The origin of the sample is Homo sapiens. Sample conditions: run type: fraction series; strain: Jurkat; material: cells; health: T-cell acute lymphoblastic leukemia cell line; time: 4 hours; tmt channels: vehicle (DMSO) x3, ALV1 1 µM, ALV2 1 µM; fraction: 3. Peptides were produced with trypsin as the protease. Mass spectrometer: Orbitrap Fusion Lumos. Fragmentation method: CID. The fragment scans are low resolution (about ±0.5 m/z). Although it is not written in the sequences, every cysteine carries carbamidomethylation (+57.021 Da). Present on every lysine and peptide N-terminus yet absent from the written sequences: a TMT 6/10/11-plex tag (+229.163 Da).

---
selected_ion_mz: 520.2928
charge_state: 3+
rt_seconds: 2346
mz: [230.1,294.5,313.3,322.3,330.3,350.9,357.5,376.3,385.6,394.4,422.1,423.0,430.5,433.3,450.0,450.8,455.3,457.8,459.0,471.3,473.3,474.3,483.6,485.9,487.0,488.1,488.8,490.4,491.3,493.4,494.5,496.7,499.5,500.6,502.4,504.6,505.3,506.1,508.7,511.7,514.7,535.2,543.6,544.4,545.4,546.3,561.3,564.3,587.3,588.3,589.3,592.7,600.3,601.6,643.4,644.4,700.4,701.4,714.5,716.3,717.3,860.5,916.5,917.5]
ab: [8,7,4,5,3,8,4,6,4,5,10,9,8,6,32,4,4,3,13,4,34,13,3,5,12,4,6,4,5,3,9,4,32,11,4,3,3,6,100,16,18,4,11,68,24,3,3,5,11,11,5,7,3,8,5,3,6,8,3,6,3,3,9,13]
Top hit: LDEEQQVLLSR [55%] or another sequence or form [45%]
Measured neutral mass: 1557.857 Da
Identified fragments: {"b4+": 716.3, "y8++ or b6++": 487.0, "b3+ or y5+": 587.3, "precursor-H2O+++": 514.7, "b4+ 13C": 717.3}